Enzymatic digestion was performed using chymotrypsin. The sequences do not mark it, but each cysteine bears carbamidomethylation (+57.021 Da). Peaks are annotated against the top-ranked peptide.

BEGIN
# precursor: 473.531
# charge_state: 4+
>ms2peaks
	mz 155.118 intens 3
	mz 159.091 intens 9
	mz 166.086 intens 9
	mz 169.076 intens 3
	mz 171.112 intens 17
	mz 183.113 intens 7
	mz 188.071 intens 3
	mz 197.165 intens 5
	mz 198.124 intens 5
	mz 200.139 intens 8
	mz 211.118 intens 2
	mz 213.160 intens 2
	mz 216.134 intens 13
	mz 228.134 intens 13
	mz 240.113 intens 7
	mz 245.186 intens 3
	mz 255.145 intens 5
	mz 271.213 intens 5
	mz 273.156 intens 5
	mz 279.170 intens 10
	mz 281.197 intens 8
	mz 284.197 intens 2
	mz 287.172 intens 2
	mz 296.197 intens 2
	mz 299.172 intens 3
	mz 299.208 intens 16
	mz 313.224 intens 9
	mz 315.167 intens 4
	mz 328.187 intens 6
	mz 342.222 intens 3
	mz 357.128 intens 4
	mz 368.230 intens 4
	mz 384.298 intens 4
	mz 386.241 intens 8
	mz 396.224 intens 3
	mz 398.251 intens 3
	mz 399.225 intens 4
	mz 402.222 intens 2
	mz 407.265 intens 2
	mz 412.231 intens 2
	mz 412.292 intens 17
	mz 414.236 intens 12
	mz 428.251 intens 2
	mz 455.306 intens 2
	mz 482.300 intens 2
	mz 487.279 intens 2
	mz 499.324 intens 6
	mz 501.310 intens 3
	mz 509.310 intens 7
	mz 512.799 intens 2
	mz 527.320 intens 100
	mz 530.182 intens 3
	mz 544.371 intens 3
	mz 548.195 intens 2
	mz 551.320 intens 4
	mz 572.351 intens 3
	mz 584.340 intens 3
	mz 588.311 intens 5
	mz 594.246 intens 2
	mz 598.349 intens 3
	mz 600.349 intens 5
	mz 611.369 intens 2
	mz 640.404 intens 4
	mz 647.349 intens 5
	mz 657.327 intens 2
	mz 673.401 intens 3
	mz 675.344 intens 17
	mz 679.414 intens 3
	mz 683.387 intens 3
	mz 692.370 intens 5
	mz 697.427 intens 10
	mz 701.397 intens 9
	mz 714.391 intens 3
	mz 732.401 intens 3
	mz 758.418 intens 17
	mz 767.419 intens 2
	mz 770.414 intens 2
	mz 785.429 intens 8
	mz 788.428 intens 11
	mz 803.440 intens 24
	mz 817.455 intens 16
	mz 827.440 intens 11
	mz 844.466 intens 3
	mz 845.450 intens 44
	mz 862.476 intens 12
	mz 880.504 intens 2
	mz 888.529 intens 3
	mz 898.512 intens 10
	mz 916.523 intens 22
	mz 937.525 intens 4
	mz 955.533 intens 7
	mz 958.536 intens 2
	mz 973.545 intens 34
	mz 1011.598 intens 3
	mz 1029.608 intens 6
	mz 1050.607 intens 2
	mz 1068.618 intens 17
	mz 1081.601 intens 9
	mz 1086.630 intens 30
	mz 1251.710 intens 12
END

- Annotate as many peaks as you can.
  - 166.086: y1 +F
- 279.170: y2 +I
- 407.265: y3 +K
- 551.320: y5 +GS
- 1081.601: y10
- 1251.710: y12 +GL
- 200.139: b2 +KA
- 299.208: b3 +V
- 412.292: b4 +L
- 527.320: b5 +D
- 640.404: b6 +I
- 697.427: b7 +G
- 183.113: b2-NH3
- 281.197: b3-H2O
- 509.310: b5-H2O
- 679.414: b7-H2O
- 611.369: b12-H2O(2+)
- 271.213: a3
- 384.298: a4
- 499.324: a5
- 255.145: int GSK-H2O
- 273.156: int GSK
- 284.197: int AVL
- 328.187: int VLD
- 386.241: int GSKI
- 398.251: int GLAR
- 399.225: int AVLD

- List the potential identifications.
  KAVLDIGLARTTTGSKIF (0.99)

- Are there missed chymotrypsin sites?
  The number of missed sites is 2: after L4 and L8.

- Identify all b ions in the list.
  b2, b3, b4, b5, b6 and b7.

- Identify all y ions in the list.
  y1, y2, y3, y5, y10 and y12.

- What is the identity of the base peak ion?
  The peak at m/z 527.320 is b5: the first 5 residues (KAVLD), charge 1+.